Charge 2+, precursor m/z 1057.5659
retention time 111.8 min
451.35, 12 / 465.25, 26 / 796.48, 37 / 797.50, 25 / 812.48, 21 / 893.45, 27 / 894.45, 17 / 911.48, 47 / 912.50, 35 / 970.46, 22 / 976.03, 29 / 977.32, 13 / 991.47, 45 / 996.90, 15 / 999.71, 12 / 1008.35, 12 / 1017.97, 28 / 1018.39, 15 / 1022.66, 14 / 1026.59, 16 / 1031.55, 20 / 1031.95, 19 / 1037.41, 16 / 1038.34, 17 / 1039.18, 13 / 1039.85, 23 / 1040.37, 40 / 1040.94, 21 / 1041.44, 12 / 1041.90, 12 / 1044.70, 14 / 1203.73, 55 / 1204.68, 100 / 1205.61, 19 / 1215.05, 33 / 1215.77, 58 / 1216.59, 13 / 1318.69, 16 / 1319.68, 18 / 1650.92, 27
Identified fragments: 451.35 -> y1 | 465.25 -> b1 | 796.48 -> y4 | 812.48 -> b4 | 893.45 -> b5-H2O | 894.45 -> b5-H2O 13C | 911.48 -> b5 | 912.50 -> b5 13C | 1203.73 -> y7 | 1318.69 -> b8
Top hit: (tmtpro)-C(cam)PYSVPFYPTFK(tmtpro)
Estimated confidence: 99%
Alternative assignments: -
Formula: C90[13C]14H150N16[15N]4O24S | Precursor mass error: -1.5 ppm | Explained intensity: 29% | Backbone bonds with an ion: 5 of 11 | Protein match: mRNA export factor GLE1 (GLE1, Q53GS7) | Residues: 528-539 | Protein's organism: Homo sapiens

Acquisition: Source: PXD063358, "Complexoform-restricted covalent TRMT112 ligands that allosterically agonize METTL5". Sample species: Homo sapiens. Recorded for this sample: strain: Ramos; material: cells; extract: streptavidin enrichment of probe-labelled proteins (protein-directed ABPP); method: TMT multiplex, MS3, Orbitrap; multiplexed conditions: DMSO or competitors FWG-1A, FWG-1B, FWG-2A, FWG-2B (50 µM, 3 h) followed by alkyne probes FWG-3A, FWG-3B, FWG-4A, FWG-4B (10 µM, 1 h); fraction: 01. The protease here was trypsin. The experiment used CID for fragmentation. Expect fragment mass errors of up to 0.5 m/z.